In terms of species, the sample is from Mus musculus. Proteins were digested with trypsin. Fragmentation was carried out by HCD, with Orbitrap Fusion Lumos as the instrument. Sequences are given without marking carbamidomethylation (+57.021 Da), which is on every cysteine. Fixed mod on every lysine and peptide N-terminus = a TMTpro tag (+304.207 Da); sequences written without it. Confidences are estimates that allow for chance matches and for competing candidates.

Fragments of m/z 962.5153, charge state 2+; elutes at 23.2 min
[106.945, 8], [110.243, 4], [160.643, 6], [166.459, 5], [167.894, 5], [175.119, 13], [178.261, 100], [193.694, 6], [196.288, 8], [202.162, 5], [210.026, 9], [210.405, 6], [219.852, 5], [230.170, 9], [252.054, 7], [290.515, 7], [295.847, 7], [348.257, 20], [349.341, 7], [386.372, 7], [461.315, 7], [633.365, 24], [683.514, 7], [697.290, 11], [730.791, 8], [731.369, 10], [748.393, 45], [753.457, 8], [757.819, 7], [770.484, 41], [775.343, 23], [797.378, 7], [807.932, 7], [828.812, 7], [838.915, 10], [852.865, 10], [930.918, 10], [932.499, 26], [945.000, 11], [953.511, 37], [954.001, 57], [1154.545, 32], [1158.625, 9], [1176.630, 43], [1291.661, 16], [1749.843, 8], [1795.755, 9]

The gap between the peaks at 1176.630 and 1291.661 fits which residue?
The gap amounts to 115.031; the matching residue is aspartate (D) at residue mass 115.027.

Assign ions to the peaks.
- 954.00: p-NH3++
- 748.39: b4+
- 1176.63: y7+
- 770.48: y3+
- 953.51: p-H2O++
- 1154.55: b8+
- 633.37: b3+
- 1291.66: y8+
- 175.12: y1+
- 731.37: b4-NH3+
- 1158.63: y7-H2O+
- 753.46: y3-NH3+
- 461.32: b1+

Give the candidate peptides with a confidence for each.
RGDDSFGDKYR
Confidence in the match: 99%

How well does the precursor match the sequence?
The error is +3.4 ppm relative to the theoretical m/z of 962.5121.

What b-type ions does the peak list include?
b1, b3, b4 and b8.

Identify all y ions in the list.
y1, y3, y7 and y8.